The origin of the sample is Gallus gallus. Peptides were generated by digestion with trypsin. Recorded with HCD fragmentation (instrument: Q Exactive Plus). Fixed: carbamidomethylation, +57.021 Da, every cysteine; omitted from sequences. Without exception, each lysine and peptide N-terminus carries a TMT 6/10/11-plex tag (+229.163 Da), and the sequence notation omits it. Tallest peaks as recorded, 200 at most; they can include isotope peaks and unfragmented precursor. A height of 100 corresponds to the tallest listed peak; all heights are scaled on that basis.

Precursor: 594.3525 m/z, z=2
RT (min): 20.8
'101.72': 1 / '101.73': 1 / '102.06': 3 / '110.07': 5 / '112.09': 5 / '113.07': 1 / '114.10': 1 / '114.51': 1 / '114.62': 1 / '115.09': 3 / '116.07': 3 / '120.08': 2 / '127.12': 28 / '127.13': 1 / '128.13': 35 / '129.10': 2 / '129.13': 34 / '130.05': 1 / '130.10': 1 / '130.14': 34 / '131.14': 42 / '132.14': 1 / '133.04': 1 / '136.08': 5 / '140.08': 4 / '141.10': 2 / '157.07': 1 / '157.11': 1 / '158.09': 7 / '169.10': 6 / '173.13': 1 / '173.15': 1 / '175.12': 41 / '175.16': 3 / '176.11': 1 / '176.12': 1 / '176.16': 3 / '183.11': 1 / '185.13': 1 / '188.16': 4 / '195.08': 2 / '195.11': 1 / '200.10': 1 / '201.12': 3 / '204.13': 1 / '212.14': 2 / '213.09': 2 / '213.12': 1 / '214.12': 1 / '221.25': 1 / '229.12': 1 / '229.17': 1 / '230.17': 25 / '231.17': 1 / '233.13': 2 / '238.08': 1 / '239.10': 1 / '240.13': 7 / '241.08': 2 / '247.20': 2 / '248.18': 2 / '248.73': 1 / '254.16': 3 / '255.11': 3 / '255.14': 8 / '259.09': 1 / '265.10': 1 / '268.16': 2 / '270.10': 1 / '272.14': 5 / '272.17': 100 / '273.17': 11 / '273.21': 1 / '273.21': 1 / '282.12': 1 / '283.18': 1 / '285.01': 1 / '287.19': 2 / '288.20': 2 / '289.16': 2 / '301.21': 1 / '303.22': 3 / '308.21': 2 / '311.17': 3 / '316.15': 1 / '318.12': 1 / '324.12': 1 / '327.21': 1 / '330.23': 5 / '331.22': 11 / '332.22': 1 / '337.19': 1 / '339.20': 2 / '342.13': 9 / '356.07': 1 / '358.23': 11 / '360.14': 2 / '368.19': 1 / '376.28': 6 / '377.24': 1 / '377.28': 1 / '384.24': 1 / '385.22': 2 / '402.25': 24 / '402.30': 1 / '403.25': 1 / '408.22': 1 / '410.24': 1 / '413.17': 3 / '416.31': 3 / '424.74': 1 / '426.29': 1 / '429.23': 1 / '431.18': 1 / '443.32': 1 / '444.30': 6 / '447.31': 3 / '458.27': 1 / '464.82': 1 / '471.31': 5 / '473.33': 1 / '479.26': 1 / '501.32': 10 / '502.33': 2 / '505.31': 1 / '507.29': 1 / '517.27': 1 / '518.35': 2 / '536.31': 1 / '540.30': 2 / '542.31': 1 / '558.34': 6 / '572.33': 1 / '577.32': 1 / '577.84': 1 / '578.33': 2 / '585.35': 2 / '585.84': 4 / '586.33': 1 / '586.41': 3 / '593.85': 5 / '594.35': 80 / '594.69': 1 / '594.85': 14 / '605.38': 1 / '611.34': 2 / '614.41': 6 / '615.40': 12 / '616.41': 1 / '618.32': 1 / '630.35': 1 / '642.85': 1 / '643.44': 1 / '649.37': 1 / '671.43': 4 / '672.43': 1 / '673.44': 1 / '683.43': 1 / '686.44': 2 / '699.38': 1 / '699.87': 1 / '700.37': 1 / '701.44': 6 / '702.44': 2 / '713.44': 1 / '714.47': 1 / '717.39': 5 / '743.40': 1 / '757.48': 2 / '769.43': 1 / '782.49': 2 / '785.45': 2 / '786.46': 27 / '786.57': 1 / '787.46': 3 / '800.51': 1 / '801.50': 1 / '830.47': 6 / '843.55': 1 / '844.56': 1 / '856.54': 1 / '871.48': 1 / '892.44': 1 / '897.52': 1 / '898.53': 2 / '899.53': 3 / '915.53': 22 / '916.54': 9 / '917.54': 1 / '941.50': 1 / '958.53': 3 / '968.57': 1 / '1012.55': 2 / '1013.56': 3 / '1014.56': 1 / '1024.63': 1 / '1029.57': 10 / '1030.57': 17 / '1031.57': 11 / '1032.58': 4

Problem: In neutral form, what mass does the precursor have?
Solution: (m/z − 1.00728) × 2 = 1186.690 Da.

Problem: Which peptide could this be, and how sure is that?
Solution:
* QLSLDINR 99%

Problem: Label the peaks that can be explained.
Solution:
594.35 parent^2
131.14 tag reporter
175.12 y1
128.13 tag reporter
129.13 tag reporter
130.14 tag reporter
127.12 tag reporter
786.46 b5
230.17 whole tag
402.25 y3
594.85 parent^2 M+1
358.23 b1
158.09 y1-NH3
830.47 y7
558.34 b3
112.09 R-NH3 immonium
330.23 a1
272.14 y2-NH3
717.39 y6
471.31 b2
585.84 parent-NH3^2
671.43 b4
899.53 b6
787.46 b5 M+1
385.22 y3-NH3
585.35 parent-H2O^2
289.16 y2
443.32 a2
176.12 y1 M+1
429.23 LSLD internal
316.15 SLD internal
403.25 y3 M+1
630.35 y5
157.11 y1-H2O
231.17 whole tag M+1
132.14 tag reporter M+1
517.27 y4
127.13 tag reporter
672.43 b4 M+1
699.38 y6-H2O
769.43 b5-NH3

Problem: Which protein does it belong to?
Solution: Bromodomain containing 3 (BRD3, E1C8U8), residues 575 to 582.

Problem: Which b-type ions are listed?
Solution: b1, b2, b3, b4, b5 and b6.

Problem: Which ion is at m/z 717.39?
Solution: mz=717.39; ion=y6; description=the last 6 residues (SLDINR), charge 1+